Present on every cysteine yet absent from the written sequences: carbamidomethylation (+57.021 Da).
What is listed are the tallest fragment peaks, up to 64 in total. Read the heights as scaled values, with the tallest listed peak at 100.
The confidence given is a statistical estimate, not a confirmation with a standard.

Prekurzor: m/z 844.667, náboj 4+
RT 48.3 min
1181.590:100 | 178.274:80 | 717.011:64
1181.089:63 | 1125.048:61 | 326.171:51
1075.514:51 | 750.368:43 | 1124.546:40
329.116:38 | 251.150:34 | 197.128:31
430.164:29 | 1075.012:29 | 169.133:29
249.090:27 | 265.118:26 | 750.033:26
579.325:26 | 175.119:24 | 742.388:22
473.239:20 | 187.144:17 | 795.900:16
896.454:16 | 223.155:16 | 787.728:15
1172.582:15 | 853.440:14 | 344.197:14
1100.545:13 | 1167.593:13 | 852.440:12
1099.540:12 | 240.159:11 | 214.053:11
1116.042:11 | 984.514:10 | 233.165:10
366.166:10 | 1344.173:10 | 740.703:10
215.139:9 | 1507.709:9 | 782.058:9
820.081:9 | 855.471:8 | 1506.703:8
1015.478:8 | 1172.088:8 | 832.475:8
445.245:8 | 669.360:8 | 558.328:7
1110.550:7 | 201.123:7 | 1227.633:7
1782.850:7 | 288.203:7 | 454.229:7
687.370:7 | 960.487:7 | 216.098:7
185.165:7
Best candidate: HLTNLYLEDKPEHISQDDVLPVEFLTM[Oxidation]Y
Confidence in the match: confident, 99%
Mods: oxidation on M27 | Elemental formula: C153H231N35O49S | Bonds covered: 15 of 27 | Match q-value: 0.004 | Protein: DNA replication licensing factor MCM4 (MCM4, P30665) | Residues: 723-750 | Taxon: Saccharomyces cerevisiae | Cleavage: one end was not made by the enzyme
Peaks accounted for:
* 223.155 = a2+
* 251.150 = b2+
* 265.118 = y2-CH4SO+
* 326.171 = int(PVE)
* 329.116 = y2+
* 366.166 = y3-CH4SO+
* 430.164 = y3+
* 473.239 = int(PVEF)
* 579.325 = b5+
* 687.370 = int(PVEFLT)
* 717.011 = b18+++
* 742.388 = b6+
* 750.033 = b19+++
* 750.368 = b19+++ isotope
* 787.728 = b20+++
* 795.900 = b13++
* 820.081 = b21+++
* 852.440 = b14++
* 855.471 = b7+
* 984.514 = b8+
* 1015.478 = y8+
* 1075.012 = b18++
* 1075.514 = b18++ isotope
* 1099.540 = b9+
* 1100.545 = b9+ isotope
* 1110.550 = y9-H2O+
* 1116.042 = b19-NH3++
* 1124.546 = b19++
* 1125.048 = b19++ isotope
* 1172.088 = b20-H2O++
* 1172.582 = b20-NH3++
* 1181.089 = b20++
* 1181.590 = b20++ isotope
* 1227.633 = b10+

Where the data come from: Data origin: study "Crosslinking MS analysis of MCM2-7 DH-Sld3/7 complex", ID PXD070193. The sample material stems from Saccharomyces cerevisiae. Experimental condition: run type: fraction series; material: purified MCM2-7 double hexamer-Sld3/Sld7 protein complex; treatment: BS3 crosslinking; dose: 5 mM BS3; extract: tryptic peptides, size exclusion enriched crosslinked peptides; fraction: SEC fraction 5. Protease: trypsin. Data were collected on Orbitrap Fusion Lumos.